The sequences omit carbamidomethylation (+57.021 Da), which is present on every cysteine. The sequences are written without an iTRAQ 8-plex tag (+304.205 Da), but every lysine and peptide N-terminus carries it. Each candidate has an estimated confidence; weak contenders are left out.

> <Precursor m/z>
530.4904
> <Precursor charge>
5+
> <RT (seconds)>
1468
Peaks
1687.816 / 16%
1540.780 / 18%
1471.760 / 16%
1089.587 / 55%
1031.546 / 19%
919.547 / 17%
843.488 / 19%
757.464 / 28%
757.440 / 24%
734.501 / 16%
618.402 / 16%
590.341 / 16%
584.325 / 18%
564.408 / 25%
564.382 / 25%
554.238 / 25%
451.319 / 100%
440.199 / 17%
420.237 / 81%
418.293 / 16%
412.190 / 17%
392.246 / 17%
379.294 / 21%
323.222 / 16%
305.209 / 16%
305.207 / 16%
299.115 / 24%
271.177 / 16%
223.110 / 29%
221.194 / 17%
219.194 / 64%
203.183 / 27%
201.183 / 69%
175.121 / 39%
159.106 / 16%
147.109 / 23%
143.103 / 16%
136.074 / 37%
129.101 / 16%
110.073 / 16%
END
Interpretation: DPNRPFPTGQGSEAGVGLLK
How sure: 0.90
Bonds covered: 7 of 19
Labelled peaks:
* 451.319 = y1
* 564.408 = y2
* 734.501 = y4
* 420.237 = b1
* 1031.546 = b6
* 1471.760 = b11
* 1687.816 = b13
* 1540.780 = b12-H2O
* 392.246 = a1
* 305.209 = whole tag

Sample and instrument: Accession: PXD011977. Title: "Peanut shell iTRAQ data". Source species: Arachis hypogaea. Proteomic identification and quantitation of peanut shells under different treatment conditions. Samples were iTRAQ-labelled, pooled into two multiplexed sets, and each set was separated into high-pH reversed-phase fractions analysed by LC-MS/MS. Proteins were cut into peptides with trypsin. MS used: TripleTOF 5600.